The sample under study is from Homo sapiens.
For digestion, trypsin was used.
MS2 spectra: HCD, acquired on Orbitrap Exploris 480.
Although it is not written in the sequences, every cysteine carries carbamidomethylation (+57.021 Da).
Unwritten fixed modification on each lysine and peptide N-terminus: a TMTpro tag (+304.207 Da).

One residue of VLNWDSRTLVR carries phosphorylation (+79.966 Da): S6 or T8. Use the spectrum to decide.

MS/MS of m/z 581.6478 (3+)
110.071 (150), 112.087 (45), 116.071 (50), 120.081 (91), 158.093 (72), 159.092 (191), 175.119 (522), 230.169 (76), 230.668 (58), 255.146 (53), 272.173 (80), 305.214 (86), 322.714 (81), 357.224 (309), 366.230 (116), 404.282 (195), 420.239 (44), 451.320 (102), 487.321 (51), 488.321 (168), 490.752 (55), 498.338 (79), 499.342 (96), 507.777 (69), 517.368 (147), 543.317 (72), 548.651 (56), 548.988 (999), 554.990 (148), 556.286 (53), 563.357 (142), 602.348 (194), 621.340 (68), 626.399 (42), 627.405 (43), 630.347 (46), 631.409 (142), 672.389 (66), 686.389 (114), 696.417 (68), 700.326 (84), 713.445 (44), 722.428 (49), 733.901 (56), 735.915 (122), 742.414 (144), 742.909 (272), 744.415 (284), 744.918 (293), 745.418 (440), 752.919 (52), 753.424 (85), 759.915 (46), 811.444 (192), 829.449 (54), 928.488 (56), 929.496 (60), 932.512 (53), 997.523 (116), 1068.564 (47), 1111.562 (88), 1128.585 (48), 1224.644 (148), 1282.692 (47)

The site is S6: VLNWDS[Phospho]RTLVR. Checked against y5²⁺ at 322.714 and y4 at 488.321: S6 fits, no fit for T8.

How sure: 0.98
Fragment annotation:
immonium R-NH3 112.09
y1-NH3 158.09
immonium W 159.09
y1 175.12
cleaved tag 305.21
y5²⁺ 322.71
y6-H3PO4²⁺ 357.22
b1 404.28
y4 488.32
y8-H3PO4²⁺ 507.78
b2 517.37
prec-H3PO4³⁺ 548.99
y10-H3PO4²⁺ 621.34
b3 631.41
b9-H3PO4²⁺ 686.39
y6-H3PO4 713.45
b10-H3PO4²⁺ 735.92
b5 932.51
y9-H3PO4 1128.59